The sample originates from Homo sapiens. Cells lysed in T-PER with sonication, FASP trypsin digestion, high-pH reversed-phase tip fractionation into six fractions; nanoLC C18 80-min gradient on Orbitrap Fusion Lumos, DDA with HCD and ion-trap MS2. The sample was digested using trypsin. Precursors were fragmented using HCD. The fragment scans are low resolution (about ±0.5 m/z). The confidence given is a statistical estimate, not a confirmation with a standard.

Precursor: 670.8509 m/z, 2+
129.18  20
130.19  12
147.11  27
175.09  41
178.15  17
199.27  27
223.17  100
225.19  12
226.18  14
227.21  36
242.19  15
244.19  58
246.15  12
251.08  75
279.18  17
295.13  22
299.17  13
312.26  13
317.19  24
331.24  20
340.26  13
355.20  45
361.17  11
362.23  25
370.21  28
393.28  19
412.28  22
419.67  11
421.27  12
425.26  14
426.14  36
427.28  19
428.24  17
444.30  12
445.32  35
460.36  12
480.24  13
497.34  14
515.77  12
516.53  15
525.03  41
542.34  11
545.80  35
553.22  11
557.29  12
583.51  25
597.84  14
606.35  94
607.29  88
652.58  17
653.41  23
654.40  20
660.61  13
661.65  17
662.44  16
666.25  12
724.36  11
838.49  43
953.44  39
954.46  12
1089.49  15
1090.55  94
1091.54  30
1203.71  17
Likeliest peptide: HLHDNWILHR (very high)
Calculated monoisotopic mass: 1339.6898 Da; Mass error: -1.9 ppm; Share of listed intensity explained: 34%; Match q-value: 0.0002
Ions assigned: y1 = 175.09, a2 = 223.17, b2 = 251.08, y2-NH3 = 295.13, y2 = 312.26, b3-H2O = 370.21, y3 = 425.26, y8^2 = 545.80, y5 = 724.36, y6 = 838.49, y7 = 953.44, y7 M+1 = 954.46, y8 = 1090.55, y8 M+1 = 1091.54, y9 = 1203.71